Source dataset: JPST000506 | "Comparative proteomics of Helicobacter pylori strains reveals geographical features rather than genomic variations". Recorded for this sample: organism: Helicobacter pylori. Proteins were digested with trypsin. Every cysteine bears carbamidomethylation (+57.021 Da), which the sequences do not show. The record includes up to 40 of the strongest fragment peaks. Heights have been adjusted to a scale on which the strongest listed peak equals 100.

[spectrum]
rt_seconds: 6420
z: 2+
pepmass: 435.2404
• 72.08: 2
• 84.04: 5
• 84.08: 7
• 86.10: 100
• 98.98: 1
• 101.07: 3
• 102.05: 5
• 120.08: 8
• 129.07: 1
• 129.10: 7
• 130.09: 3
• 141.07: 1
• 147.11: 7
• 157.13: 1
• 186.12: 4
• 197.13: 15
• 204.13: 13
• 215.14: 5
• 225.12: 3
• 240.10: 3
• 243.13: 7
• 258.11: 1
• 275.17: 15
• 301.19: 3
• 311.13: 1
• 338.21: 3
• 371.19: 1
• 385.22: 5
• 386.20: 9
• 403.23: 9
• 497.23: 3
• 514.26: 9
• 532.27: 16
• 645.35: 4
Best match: [Gln->pyro-Glu]-QLLEQAGK, secure, 99%
PTMs: cyclisation to pyroglutamate on the N-terminus | Molecular formula: C38H64N10O13 | Calculated monoisotopic mass: 868.4654 Da | Share of listed intensity explained: 93% | Bonds covered: 6 of 7 | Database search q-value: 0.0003 | Measured neutral mass: 868.466 Da | Order not fixed by the main ion series: Q1-L2
Annotation: {"y1": 147.11, "y2": 204.13, "y3": 275.17, "y4": 403.23, "y5": 532.27, "y6": 645.35, "b2": 225.12, "b3": 338.21, "y1-H2O": 129.10, "y1-NH3": 130.09, "y2-H2O": 186.12, "y4-H2O": 385.22, "y4-NH3": 386.20, "y5-H2O": 514.26, "a1": 84.04, "a2": 197.13, "internal AG": 129.07, "internal LE-CO": 215.14, "internal EQ-H2O": 240.10, "internal LE": 243.13, "internal EQ": 258.11, "internal LEQ": 371.19, "immonium K-NH3": 84.08, "immonium L/I": 86.10, "immonium Q": 101.07, "immonium E": 102.05}